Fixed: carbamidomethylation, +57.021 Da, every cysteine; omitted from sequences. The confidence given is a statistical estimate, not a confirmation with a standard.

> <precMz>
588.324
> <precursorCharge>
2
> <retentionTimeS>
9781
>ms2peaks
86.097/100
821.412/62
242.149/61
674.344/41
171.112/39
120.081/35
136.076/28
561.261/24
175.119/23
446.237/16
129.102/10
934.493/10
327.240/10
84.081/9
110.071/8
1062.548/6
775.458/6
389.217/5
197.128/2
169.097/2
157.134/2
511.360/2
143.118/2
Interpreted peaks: y(1) = 175.119; y(4) = 446.237; y(5) = 561.261; y(6) = 674.344; y(7) = 821.412; y(8) = 934.493; y(10) = 1062.548; b(2) = 171.112; b(3) = 242.149; a(2) = 143.118; int(GALF) = 389.217; L/I immonium = 86.097; F immonium = 120.081
Interpretation: LGALFLDAAER (confidence 99%)
Mods: none | Elemental formula: C53H86N14O16 | Explained intensity: 84% | Neutral mass: 1174.633 Da | Order taken from the database: A8-E10

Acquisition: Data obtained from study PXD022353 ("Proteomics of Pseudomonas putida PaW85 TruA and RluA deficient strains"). Sample from Pseudomonas putida KT2440. Sample details: strain: PaW85 (KT2440 isogenic); material: whole cells; genotype: wild type; medium: M9 glucose + casamino acids; time: mid-log phase. The protease used was trypsin. MS/MS acquired on LTQ Orbitrap XL.